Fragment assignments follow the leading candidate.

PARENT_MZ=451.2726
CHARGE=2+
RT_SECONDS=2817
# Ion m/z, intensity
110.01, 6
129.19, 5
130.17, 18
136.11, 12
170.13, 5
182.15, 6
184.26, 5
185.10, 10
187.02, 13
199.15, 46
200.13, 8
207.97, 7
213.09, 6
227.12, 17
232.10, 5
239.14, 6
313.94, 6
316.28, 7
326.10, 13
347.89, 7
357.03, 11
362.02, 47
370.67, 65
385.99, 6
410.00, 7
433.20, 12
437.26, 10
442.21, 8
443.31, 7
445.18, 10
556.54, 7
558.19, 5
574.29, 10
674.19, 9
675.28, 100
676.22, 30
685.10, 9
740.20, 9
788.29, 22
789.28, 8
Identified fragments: 185.10 y1, 199.15 a2, 227.12 b2, 442.21 p-H2O 2+, 445.18 y3, 574.29 y4, 675.28 y5, 676.22 y5 isotope, 788.29 y6, 789.28 y6 isotope
Sequences that fit: {"ILTEFLR(+10)": "99%"}
Bonds covered: 5 of 6; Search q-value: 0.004; Protein match: Protein Niban 2 (FAM129B, A0A0B8RSY4); Organism: Sus scrofa; Neutral mass: 900.531 Da; Residues the ladder does not order: F5-L6

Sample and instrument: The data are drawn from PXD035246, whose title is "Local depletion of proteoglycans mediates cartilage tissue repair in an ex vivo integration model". The sample under study is from Sus scrofa domesticus. Enzyme used for proteolysis: trypsin. Fragmentation: HCD; instrument: Orbitrap Fusion Lumos. MS2 resolution: low (0.5 m/z tolerance).